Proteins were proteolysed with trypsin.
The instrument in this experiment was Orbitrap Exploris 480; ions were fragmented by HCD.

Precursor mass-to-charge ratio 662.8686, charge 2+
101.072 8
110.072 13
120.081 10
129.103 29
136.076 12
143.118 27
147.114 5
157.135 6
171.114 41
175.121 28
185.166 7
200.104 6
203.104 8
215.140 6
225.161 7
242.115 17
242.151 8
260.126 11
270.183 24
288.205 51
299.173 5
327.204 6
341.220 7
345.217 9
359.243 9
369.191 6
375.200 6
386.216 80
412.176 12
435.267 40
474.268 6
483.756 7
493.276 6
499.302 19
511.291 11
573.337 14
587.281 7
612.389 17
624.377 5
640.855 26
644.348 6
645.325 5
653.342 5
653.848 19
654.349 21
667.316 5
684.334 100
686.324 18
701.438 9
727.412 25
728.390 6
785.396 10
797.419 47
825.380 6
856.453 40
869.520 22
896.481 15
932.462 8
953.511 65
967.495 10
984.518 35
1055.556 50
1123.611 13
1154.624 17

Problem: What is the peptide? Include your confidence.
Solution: AVVAQEDLIPNR
Chance of being right: 99%

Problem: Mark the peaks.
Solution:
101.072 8 imm(Q)
110.072 13 unknown
120.081 10 unknown
129.103 29 unknown
136.076 12 unknown
143.118 27 a2
147.114 5 unknown
157.135 6 unknown
171.114 41 b2
175.121 28 y1
185.166 7 unknown
200.104 6 internal AQ
203.104 8 unknown
215.140 6 unknown
225.161 7 unknown
242.115 17 unknown
242.151 8 unknown
260.126 11 unknown
270.183 24 b3
288.205 51 unknown
299.173 5 internal VAQ
327.204 6 unknown
341.220 7 b4
345.217 9 unknown
359.243 9 unknown
369.191 6 y3-NH3
375.200 6 unknown
386.216 80 y3
412.176 12 unknown
435.267 40 unknown
474.268 6 unknown
483.756 7 y8-H2O 2+
493.276 6 unknown
499.302 19 y4
511.291 11 unknown
573.337 14 unknown
587.281 7 unknown
612.389 17 y5
624.377 5 unknown
640.855 26 unknown
644.348 6 unknown
645.325 5 unknown
653.342 5 unknown
653.848 19 unknown
654.349 21 precursor-NH3 2+
667.316 5 unknown
684.334 100 unknown
686.324 18 unknown
701.438 9 unknown
727.412 25 y6
728.390 6 unknown
785.396 10 unknown
797.419 47 unknown
825.380 6 unknown
856.453 40 y7
869.520 22 unknown
896.481 15 unknown
932.462 8 unknown
953.511 65 unknown
967.495 10 y8-NH3
984.518 35 y8
1055.556 50 y9
1123.611 13 unknown
1154.624 17 y10
Likely interfering peptide: TTGIGVLPPDEAR (2+, m/z 663.36): b2 203.104, b3 260.126, y3 375.200, y5 587.281, y6 684.334, y7 797.419, y9 953.511, y11 1123.611